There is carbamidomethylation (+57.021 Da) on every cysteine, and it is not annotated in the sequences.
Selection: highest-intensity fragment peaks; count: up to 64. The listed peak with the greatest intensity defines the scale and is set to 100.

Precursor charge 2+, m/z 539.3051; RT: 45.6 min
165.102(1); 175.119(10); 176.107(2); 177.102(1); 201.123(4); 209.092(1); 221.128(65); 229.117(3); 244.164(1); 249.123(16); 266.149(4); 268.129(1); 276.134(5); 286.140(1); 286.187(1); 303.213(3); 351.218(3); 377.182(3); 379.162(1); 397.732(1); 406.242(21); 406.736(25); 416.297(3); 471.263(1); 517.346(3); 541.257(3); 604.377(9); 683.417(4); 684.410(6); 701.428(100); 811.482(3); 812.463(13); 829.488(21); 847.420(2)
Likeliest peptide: TFQPSTLKR
Chance of being right: 99%
Theoretical neutral mass: 1076.5978 Da; Precursor mass error: -2.0 ppm; Intensity explained: 90%; Bonds covered: 7 of 8; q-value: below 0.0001; Organism: Pseudomonas aeruginosa; Observed mass: 1076.596 Da; Order not fixed by the main ion series: T1-F2
Marked peaks:
ion	m/z
y1	175.119
a2	221.128
b2	249.123
int(PST-H2O)	268.129
int(FQ)	276.134
int(PST)	286.140
y2-NH3	286.187
y2	303.213
y6++	351.218
b3	377.182
y7-H2O++	406.242
y7-NH3++	406.736
y3	416.297
y4	517.346
y5	604.377
y6-H2O	683.417
y6	701.428
y7-H2O	811.482
y7-NH3	812.463
y7	829.488

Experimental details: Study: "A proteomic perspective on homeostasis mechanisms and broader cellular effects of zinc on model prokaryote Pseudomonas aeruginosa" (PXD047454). Sample from Pseudomonas aeruginosa PAO1. Conditions of this sample: material: cells; medium: M9 minimal medium; time: 16 h (mid-log phase). Digestion protease: trypsin. Instrument = Q Exactive.